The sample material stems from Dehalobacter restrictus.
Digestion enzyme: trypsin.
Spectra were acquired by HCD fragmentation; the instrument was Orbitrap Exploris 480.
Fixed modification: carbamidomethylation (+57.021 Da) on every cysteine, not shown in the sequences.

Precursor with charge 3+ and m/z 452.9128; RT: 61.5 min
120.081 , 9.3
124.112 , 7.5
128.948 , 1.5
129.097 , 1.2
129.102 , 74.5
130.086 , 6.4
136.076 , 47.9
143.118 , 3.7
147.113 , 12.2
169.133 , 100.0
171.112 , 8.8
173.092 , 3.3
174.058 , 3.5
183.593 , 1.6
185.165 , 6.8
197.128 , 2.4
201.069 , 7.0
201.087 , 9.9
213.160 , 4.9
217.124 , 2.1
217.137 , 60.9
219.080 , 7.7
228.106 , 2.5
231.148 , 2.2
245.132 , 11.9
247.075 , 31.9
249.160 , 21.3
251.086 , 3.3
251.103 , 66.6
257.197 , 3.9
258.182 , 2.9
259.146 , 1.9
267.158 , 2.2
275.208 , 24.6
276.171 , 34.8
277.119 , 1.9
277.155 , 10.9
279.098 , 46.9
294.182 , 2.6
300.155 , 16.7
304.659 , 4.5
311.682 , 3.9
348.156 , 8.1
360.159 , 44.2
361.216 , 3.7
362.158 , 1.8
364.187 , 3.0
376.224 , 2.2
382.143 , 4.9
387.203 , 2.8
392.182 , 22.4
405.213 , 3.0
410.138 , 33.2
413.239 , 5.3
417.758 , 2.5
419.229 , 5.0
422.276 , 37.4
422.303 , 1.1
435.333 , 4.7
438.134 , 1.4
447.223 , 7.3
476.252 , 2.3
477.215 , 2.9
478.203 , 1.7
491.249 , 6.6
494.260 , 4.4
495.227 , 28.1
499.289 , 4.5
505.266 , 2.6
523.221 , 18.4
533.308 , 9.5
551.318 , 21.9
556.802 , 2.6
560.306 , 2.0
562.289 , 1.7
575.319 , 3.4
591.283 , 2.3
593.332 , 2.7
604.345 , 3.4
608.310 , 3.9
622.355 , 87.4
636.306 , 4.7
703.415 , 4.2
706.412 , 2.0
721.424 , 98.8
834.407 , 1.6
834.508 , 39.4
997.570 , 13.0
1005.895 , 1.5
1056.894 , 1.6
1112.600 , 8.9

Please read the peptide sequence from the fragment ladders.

With a charge of 3+, the precursor at m/z 452.9128 amounts to 1355.717 Da as a neutral molecule.

For the y series, read from the C-terminus and start from water plus a proton (19.018):
y1 147.113: +128.095 = K
y2 275.208: +128.095 = K
y3 422.276: +147.068 = F
y4 551.318: +129.042 = E
y5 622.355: +71.037 = A
y6 721.424: +99.069 = V
y7 834.508: +113.084 = L/I
y8 997.570: +163.062 = Y
y9 1112.600: +115.030 = D
Delta mass, final y ion to intact peptide (MH+): 244.12 = possibly F + P, or L/I + M

Starting from a proton (1.007), the b series reads from the N-terminus:
b2 245.132: +244.125 = possibly F + P, or L/I + M
b3 360.159: +115.027 = D
b4 523.221: +163.062 = Y
b5 636.306: +113.085 = L/I

Together the steps give (244.125 Da)DYLVAEFKK, with each open stretch written as its mass. Leu and Ile weigh the same, so both are written L.

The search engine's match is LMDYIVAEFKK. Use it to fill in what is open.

The gap of 244.125 is LM, calculated 244.125.
Calculated mass 1355.716 Da; observed 1355.717 Da.

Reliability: very strong
Annotated peaks: {"120.081": "imm F", "129.102": "y1-H2O", "130.086": "y1-NH3", "136.076": "imm Y", "143.118": "int VA-CO", "147.113": "y1", "171.112": "int VA", "173.092": "int AE-CO", "185.165": "int IV-CO", "201.087": "int AE", "213.160": "int IV", "217.137": "a2", "219.080": "int MD-CO", "245.132": "b2", "247.075": "int MD", "249.160": "int YI-CO", "251.103": "int DY-CO", "257.197": "y2-H2O", "258.182": "y2-NH3", "267.158": "y4-H2O 2+", "275.208": "y2", "276.171": "int FK", "277.119": "int EF", "277.155": "int YI", "279.098": "int DY", "300.155": "int VAE", "311.682": "y5 2+", "348.156": "int AEF", "360.159": "b3", "361.216": "y6 2+", "376.224": "int YIV", "387.203": "int EFK-H2O", "392.182": "int DYI", "405.213": "int EFK", "410.138": "int MDY", "413.239": "int IVAE", "417.758": "y7 2+", "422.276": "y3", "447.223": "int VAEF", "476.252": "int AEFK", "491.249": "int DYIV", "495.227": "a4", "499.289": "y8 2+", "523.221": "b4", "533.308": "y4-H2O", "551.318": "y4", "556.802": "y9 2+", "604.345": "y5-H2O", "608.310": "a5", "622.355": "y5", "636.306": "b5", "703.415": "y6-H2O", "721.424": "y6", "834.508": "y7", "997.570": "y8", "1112.600": "y9"}